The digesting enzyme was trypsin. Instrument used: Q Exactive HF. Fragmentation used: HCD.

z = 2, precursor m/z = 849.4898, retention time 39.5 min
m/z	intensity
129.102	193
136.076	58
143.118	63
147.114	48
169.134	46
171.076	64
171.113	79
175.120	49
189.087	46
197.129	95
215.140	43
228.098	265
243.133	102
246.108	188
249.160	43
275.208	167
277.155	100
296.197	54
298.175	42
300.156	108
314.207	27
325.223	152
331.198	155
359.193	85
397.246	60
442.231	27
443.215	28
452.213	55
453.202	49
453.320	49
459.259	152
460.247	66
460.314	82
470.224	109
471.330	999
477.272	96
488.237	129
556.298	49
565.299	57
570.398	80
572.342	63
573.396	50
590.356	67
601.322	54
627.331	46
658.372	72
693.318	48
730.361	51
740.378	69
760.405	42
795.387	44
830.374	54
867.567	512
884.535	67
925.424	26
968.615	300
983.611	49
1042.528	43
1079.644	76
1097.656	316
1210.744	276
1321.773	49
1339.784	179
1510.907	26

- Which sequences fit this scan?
  STGLELETPSLVPVKK (0.99)

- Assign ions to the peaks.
  y1-18 (129.102), internal-GL-28 (143.118), y1 (147.114), internal-VP-28 (169.134), b2-18 (171.076), internal-GL (171.113), b2 (189.087), internal-VP (197.129), internal-LE-28 (215.140), b3-18 (228.098), internal-LE (243.133), b3 (246.108), y2 (275.208), internal-VPV (296.197), internal-PSL (298.175), internal-GLE (300.156), internal-PVK (325.223), a4 (331.198), b4 (359.193), internal-PSLV (397.246), y4-18 (453.320), b5-18 (470.224), y4 (471.330), b5 (488.237), y5 (570.398), b6 (601.322), b7 (730.361), y8 (867.567), y9 (968.615), y10-18 (1079.644), y10 (1097.656), y11 (1210.744), y12-18 (1321.773), y12 (1339.784)

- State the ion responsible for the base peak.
  The peak at m/z 471.330 is the ion y4, which here means the last 4 residues (PVKK), charge 1+.

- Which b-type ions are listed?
  b2, b3, b4, b5, b6 and b7.